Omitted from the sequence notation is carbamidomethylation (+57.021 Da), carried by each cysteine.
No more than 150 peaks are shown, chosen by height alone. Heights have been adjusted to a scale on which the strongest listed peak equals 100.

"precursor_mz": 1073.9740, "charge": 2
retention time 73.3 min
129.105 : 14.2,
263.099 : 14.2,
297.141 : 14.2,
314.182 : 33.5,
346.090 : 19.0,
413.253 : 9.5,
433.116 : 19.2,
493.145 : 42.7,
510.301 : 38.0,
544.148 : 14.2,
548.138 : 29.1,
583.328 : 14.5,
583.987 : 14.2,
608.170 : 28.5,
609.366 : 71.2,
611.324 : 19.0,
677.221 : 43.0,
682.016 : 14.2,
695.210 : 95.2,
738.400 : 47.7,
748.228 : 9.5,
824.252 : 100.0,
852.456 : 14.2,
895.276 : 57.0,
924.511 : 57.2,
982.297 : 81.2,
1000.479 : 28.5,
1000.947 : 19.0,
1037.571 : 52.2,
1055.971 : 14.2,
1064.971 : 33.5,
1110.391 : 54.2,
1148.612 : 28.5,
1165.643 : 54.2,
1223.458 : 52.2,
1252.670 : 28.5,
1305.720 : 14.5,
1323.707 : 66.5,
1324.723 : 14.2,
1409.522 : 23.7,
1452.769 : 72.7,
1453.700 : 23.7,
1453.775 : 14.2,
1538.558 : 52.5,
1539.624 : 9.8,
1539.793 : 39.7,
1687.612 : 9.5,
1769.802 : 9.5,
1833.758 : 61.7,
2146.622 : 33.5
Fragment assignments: 314.182 -> b3, 346.090 -> int DDD, 493.145 -> y4, 510.301 -> b5, 583.328 -> b10++, 608.170 -> y5, 609.366 -> b6, 611.324 -> int PVVEW, 695.210 -> y6, 738.400 -> b7, 824.252 -> y7, 895.276 -> y8, 924.511 -> b8, 982.297 -> y9, 1037.571 -> b9, 1064.971 -> prec-H2O++, 1110.391 -> y10, 1148.612 -> b10-NH3, 1165.643 -> b10, 1223.458 -> y11, 1252.670 -> b11, 1305.720 -> b12-H2O, 1323.707 -> b12, 1409.522 -> y12, 1452.769 -> b13, 1453.775 -> b13 M+1, 1538.558 -> y13, 1539.793 -> b14, 1769.802 -> b16, 1833.758 -> y16
Proposed peptide: NAKPVVEWLQSAESDDDDE 99%
Theoretical neutral mass: 2145.9338 Da

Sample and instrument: Digested with trypsin. Instrument of acquisition: TripleTOF 5600.